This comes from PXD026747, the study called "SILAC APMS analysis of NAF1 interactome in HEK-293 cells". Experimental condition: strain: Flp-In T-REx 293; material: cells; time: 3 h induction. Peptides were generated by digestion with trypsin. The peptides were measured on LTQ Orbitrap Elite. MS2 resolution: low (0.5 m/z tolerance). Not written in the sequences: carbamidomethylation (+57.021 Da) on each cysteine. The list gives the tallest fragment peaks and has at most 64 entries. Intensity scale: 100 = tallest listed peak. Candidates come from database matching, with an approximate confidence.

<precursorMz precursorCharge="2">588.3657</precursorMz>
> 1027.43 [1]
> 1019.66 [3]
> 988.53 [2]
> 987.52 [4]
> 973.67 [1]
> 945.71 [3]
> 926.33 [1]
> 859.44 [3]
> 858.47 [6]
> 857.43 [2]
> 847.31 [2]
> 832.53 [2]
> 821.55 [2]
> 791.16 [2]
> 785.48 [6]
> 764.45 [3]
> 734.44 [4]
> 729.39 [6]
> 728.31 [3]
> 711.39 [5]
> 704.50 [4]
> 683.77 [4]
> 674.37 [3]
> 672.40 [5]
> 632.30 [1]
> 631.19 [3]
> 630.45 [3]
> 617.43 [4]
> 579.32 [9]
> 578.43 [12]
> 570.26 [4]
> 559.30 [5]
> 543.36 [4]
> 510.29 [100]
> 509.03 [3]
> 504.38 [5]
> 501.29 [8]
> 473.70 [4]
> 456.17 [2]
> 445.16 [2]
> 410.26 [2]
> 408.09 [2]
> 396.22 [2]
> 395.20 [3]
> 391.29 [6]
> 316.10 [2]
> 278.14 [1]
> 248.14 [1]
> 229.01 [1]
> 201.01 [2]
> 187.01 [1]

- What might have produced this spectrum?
  GVPTGFILPIR(+6.02) (almost certain)

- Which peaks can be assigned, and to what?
  391.29: y3, 504.38: y4, 617.43: y5, 764.45: y6, 821.55: y7, 1019.66: y9, 510.29: y9++, 559.30: b6, 672.40: b7, 785.48: b8